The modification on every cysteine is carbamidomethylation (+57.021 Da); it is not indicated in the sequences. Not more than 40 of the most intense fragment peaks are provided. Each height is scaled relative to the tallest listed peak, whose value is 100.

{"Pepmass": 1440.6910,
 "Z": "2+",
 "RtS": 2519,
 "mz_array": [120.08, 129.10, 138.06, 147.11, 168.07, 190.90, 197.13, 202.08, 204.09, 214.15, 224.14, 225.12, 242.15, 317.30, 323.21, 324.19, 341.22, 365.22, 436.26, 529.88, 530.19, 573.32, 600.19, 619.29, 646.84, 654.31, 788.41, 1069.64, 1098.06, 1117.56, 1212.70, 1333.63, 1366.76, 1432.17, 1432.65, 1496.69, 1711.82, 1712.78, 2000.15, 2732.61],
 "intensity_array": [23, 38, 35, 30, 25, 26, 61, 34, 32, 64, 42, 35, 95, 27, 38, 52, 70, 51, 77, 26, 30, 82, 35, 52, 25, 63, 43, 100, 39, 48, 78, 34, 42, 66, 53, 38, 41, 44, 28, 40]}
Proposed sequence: QLVSNENGDLVSQYTDSLESQHAFAK, 90%
Precursor mass error: +3.5 ppm
Share of listed intensity explained: 57%
Backbone bonds with an ion: 11 of 25
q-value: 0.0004
Source protein: Fibrinogen beta chain (LOC106578170, A0A1S3NAJ7)
Residues: 155-180
Species: Salmo salar
Order taken from the database: Q1-L2, S4-V11, S12-Q13, T15-D16, S17-E19, S20-Q21, F24-A25
Explained peaks:
b2	242.15
y5	573.32
y4	436.26
b3	341.22
p-NH3^2	1432.17
a2	214.15
b6-NH3	654.31
b3-NH3	324.19
y3	365.22
y10	1117.56
y7	788.41
b2-H2O	224.14
y15	1711.82
y13	1496.69
y1-H2O	129.10
b3-H2O	323.21
b2-NH3	225.12
y12	1333.63
int SN	202.08
y1	147.11
F immonium	120.08

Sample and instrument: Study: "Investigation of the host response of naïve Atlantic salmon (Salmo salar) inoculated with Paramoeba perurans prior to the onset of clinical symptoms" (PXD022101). The sample was obtained from Salmo salar. Digest: trypsin. For these measurements the instrument was Q Exactive and fragmentation was done by HCD.